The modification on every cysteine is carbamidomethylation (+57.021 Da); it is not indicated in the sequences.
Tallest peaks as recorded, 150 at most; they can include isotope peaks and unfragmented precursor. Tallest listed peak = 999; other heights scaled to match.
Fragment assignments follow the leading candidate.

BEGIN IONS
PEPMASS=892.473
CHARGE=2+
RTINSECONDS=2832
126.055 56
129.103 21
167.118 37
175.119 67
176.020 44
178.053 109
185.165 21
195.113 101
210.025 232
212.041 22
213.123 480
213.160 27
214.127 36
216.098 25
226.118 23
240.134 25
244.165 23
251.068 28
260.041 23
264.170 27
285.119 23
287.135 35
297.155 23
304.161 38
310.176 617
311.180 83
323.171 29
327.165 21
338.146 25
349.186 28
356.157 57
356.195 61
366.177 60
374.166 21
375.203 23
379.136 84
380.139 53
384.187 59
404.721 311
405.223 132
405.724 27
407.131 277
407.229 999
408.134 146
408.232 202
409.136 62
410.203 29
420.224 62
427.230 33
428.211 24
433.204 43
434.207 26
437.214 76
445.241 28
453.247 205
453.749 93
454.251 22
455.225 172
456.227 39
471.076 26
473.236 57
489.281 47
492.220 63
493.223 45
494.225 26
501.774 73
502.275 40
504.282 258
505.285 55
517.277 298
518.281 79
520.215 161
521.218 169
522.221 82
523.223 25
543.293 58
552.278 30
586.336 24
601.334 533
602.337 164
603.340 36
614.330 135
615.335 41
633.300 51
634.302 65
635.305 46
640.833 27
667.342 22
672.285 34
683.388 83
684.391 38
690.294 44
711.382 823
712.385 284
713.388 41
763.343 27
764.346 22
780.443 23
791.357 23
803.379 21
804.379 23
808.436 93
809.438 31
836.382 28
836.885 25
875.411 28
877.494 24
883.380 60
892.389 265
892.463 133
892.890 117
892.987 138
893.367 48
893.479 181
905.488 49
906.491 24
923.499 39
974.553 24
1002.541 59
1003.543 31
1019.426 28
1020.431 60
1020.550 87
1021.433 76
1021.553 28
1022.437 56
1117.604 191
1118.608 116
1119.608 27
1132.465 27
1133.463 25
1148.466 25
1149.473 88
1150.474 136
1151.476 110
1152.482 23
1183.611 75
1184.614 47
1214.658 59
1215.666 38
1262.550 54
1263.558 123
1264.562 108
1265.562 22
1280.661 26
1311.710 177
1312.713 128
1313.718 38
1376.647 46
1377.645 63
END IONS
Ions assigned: 213.123: y2; 310.176: y3; 407.229: y4; 504.282: y5; 923.499: y10; 1020.550: y11; 1117.604: y12; 1214.658: y13; 1311.710: y14; 287.135: b4; 374.166: b5; 473.236: b6; 667.342: b8; 1280.661: b15; 195.113: y2-18; 356.157: b5-18; 455.225: b6-18; 552.278: b7-18; 445.241: a6; 216.098: internal SAG; 226.118: internal GPA; 323.171: internal PGPA; 349.186: internal PPPG; 420.224: internal PPGPA; 517.277: internal PPPGPA; 543.293: internal PPPPPG; 214.127: y2 isotope; 311.180: y3 isotope; 408.232: y4 isotope; 456.227: b6-18 isotope; 505.285: y5 isotope; 518.281: internal PPPGPA isotope; 1021.553: y11 isotope; 1118.608: y12 isotope; 1119.608: y12 2nd isotope; 1215.666: y13 isotope; 1312.713: y14 isotope; 1313.718: y14 2nd isotope
Best candidate: ASAGSVPPPPPPGPAPPPPP
Confidence: high
Alternatives: ASAGSVPPPPPPGAPPPPPP (very low)
Two adjacent residues could be the other way round.
Calculated mass: 1782.9305 Da; Explained intensity: 36%; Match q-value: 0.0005; Source protein: Adenylyl cyclase-associated protein (PLOB_00029836, A0ABN8NUV2); Protein positions: 210-229; Taxon: Porites lobata; Observed mass: 1782.931 Da; Peptide ends: one end was not made by the enzyme

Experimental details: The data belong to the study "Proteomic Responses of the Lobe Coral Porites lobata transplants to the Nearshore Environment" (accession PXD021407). Material from Porites lobata was analysed. Sample details: material: coral fragment; extract: host S9 post-mitochondrial protein fraction, tryptic digest. Enzyme: trypsin. Spectra from Q Exactive, fragmentation method HCD.